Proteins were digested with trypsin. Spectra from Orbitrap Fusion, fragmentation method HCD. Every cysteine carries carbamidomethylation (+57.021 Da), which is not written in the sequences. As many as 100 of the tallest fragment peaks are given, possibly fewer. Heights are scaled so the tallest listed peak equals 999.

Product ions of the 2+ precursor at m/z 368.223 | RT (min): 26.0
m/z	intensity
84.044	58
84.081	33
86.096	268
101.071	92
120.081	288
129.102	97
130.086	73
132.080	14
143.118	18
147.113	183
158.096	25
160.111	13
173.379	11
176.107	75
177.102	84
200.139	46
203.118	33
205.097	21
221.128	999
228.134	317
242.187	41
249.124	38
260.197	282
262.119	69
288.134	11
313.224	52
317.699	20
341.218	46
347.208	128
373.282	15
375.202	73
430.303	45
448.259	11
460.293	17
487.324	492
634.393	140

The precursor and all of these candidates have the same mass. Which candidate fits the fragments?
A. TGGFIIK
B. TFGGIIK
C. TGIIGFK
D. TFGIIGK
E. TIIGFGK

Answer B: TFGGIIK. Matched b and y ions: 5 for A, 8 for B, 3 for C, 6 for D and 3 for E.

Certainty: very high
Assigned peaks:
ion	m/z
y1	147.113
y2	260.197
y3	373.282
y4	430.303
y5	487.324
y6	634.393
y6^2	317.699
b2	249.124
y1-H2O	129.102
y1-NH3	130.086
y2-H2O	242.187
b3-H2O	288.134
a2	221.128
internal-FG-CO	177.102
internal-FG	205.097
internal-GGI	228.134
internal-FGG	262.119
internal-GGII	341.218
internal-FGGI	375.202
K-NH3 immonium	84.081
L/I immonium	86.096
F immonium	120.081